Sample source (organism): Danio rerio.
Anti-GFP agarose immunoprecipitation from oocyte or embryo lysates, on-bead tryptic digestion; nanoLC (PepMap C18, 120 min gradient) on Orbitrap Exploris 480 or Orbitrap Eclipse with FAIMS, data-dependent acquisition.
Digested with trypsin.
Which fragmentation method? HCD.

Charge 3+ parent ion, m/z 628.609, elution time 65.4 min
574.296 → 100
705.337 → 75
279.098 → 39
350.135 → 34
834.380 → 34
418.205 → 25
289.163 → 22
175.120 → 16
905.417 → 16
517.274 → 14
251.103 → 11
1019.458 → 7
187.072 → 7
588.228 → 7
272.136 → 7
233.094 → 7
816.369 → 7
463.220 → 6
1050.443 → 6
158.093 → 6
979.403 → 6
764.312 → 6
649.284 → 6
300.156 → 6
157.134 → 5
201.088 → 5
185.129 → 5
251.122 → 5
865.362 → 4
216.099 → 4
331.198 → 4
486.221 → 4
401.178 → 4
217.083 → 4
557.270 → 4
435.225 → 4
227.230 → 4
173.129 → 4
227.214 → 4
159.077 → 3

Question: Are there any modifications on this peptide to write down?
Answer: No modification to report.

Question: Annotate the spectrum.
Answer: 157.13 internal-AL-CO, 158.09 y1-NH3, 159.08 internal-DA-CO, 175.12 y1, 185.13 internal-AL, 187.07 internal-DA, 201.09 internal-AE, 216.10 internal-TN, 217.08 internal-DT, 251.10 a2, 272.14 y2-NH3, 279.10 b2, 289.16 y2, 300.16 internal-DAL, 350.14 b3, 401.18 y3-NH3, 418.21 y3, 435.23 a4, 463.22 b4, 517.27 y4, 557.27 y5-NH3, 574.30 y5, 649.28 b6, 705.34 y6, 764.31 b7, 816.37 y7-H2O, 834.38 y7, 865.36 b8, 905.42 y8, 979.40 b9, 1019.46 y9, 1050.44 b10

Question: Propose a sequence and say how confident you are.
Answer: YDALGEDTNAEMGVENR (prob. 99%)

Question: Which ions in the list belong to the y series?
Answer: y1, y2, y3, y4, y5, y6, y7, y8 and y9.

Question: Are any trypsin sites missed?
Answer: No.

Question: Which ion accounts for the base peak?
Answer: The peak at m/z 574.296 belongs to y5, i.e. the last 5 residues (GVENR), charge 1+.

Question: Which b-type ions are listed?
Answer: b2, b3, b4, b6, b7, b8, b9 and b10.